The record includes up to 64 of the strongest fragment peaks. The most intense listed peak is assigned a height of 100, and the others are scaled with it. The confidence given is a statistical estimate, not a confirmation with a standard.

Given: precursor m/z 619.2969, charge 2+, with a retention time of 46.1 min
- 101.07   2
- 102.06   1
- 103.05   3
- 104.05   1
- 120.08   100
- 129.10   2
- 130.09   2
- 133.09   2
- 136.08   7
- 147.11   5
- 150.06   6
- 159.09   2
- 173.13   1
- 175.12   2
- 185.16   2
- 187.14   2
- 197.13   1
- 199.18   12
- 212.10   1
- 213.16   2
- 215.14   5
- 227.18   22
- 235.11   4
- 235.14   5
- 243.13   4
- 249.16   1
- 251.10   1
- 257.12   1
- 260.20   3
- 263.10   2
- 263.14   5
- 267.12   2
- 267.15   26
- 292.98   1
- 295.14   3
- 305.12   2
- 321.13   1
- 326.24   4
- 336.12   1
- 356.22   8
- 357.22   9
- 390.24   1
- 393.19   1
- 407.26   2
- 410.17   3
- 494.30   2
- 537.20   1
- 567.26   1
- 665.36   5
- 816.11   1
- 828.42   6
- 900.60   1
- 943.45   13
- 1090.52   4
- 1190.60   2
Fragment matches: {"147.11": "y1+ +K", "260.20": "y2+ +L", "407.26": "y3+ +F", "494.30": "y4+ +S", "665.36": "y6+ +GN", "828.42": "y7+ +Y", "943.45": "y8+ +D", "1090.52": "y9+ +F", "295.14": "b2+ +FF", "410.17": "b3+ +D", "129.10": "y1-H2O+", "130.09": "y1-NH3+", "390.24": "y3-NH3+", "267.15": "a2+", "235.11": "int(SF)", "263.10": "int(FD)", "336.12": "int(DYG)", "120.08": "F immonium", "136.08": "Y immonium"}
Candidate: FFDYGNSFLK
Match confidence: 0.99
Mods: none; Calculated mass: 1236.5815 Da; Precursor error: -1.8 ppm; Bonds covered: 8 of 9; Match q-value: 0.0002; Residues the ladder does not order: G5-N6

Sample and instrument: Proteins were digested with trypsin. Mass spectrometer Q Exactive HF, fragmentation HCD.